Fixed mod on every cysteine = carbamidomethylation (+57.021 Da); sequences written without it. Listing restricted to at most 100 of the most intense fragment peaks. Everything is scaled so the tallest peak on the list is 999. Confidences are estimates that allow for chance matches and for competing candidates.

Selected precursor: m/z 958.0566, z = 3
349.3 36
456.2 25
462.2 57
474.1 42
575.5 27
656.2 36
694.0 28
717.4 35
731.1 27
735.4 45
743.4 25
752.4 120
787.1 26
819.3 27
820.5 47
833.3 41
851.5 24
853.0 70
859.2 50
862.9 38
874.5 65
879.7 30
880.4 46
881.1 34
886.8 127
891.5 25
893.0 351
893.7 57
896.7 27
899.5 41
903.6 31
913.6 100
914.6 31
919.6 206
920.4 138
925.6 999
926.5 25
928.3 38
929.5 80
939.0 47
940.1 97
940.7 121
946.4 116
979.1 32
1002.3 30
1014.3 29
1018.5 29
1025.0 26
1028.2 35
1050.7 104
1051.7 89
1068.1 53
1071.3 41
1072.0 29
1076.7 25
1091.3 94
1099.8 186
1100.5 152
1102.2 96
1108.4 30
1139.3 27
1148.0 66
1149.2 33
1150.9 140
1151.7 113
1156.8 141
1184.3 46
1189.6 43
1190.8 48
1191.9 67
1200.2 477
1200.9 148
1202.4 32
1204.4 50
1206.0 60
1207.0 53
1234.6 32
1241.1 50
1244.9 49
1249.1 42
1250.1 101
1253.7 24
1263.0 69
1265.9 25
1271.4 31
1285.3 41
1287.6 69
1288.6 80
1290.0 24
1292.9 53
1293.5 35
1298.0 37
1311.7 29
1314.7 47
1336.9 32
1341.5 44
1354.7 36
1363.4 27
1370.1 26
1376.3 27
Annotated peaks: y3 at 349.3, y4 at 462.2, y5 at 575.5, y10 at 1202.4, y18++ at 1099.8, y20++ at 1200.2, b5 at 474.1, b14++ at 752.4, b16++ at 919.6, y20-H3PO4++ at 1150.9, b23-H3PO4++ at 1249.1, b24-H3PO4++ at 1314.7, y19++ or b21-H3PO4++ at 1156.8, precursor-H3PO4+++ at 925.6
Putative IDs:
1) LSSSVSLGNNHEYDS(ph)S(ph)DTDEIIAMK - 0.75
2) LSSSVSLGNNHEYDS(ph)SDT(ph)DEIIAMK - 0.10
3) LSSSVSLGNNHEY(ph)DSS(ph)DTDEIIAMK - 0.05
Too few site-determining ions to place the modification firmly.
From protein: Nucleolar protein 8 (Nol8, Q3UHX0)

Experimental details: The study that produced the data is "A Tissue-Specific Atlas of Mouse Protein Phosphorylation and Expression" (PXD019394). The sample originates from Mus musculus. Sample details: run type: fraction series; material: testis; extract: phosphopeptides, SCX-IMAC enrichment; fraction: 4. The peptides come from proteins digested with trypsin. Spectra from LTQ Orbitrap, fragmentation method CID. Fragments were measured at unit resolution, so match them within 0.5 m/z.